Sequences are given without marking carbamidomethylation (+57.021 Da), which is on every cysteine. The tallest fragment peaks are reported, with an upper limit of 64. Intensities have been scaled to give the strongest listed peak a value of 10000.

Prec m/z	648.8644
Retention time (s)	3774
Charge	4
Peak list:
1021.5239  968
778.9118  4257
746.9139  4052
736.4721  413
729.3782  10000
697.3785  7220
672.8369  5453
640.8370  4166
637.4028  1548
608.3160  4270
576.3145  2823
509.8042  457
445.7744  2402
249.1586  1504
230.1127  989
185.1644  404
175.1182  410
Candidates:
1. QAKPVIVATQVLESM[Oxidation]IQNPRPTR: strong
Modified residues: oxidation on M15; Calculated monoisotopic mass: 2591.4217 Da; Mass error: +2.6 ppm; Share of listed intensity explained: 94%; Observed mass: 2591.428 Da; Residues whose order the peaks leave open: Q1-I6, A8-Q10, S14-T22
Annotation: y1 175.1182 | y10²⁺ 608.3160 | y11²⁺ 672.8369 | y12²⁺ 729.3782 | y13²⁺ 778.9118 | b6 637.4028 | b7 736.4721 | y10-CH4SO²⁺ 576.3145 | y11-CH4SO²⁺ 640.8370 | y12-CH4SO²⁺ 697.3785 | y13-CH4SO²⁺ 746.9139 | b9-H2O²⁺ 445.7744 | b10-H2O²⁺ 509.8042 | internal-TQ 230.1127

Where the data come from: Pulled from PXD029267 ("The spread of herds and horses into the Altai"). Recorded for this sample: organism: Homo sapiens; material: dental calculus (ancient). The digesting enzyme was trypsin. Instrument = Q Exactive HF.